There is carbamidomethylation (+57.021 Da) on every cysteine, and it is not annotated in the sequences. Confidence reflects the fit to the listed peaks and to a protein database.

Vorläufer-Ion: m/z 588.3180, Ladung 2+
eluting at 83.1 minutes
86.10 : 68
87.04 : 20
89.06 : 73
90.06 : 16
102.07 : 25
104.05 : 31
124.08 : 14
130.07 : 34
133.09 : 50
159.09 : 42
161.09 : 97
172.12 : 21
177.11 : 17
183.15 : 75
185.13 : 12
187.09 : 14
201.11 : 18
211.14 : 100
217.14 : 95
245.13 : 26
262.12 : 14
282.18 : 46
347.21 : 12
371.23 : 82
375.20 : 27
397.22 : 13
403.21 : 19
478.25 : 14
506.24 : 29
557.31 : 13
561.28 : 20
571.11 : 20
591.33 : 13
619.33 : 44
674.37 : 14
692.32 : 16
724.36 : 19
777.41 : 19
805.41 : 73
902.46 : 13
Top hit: MLGGFLWPLAA (very high)
Chemical formula: C58H86N12O12S
Monoisotopic mass: 1174.6209 Da
Precursor mass error: +0.5 ppm
Matched intensity: 70%
Bond coverage: 7 of 10
From protein: Photosystem I reaction center subunit III (psaF, P29256)
Measured neutral mass: 1174.621 Da
Fragment matches: 86.10 (imm L/I), 90.06 (y(1)), 104.05 (imm M), 159.09 (imm W), 161.09 (y(2)), 183.15 (PL-CO internal), 185.13 (LA internal), 211.14 (PL internal), 217.14 (a(2)), 245.13 (b(2)), 262.12 (GGF internal), 282.18 (PLA internal), 371.23 (y(4)), 375.20 (LGGF internal), 397.22 (LWP internal), 478.25 (a(5)), 506.24 (b(5)), 557.31 (y(5)), 591.33 (a(6)), 619.33 (b(6)), 777.41 (a(7)), 805.41 (b(7)), 902.46 (b(8))

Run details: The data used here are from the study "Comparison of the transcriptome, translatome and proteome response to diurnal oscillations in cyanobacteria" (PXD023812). Organism: Synechocystis sp. PCC 6803 substr. GT-I. Sample details: strain: PCC 6803 substrain GT-I; material: cells; medium: BG-11; setting: turbidostat photobioreactor, artificial day-night light regime, 7% CO2. Proteins were subjected to digestion with trypsin. Acquired on Q Exactive HF with HCD.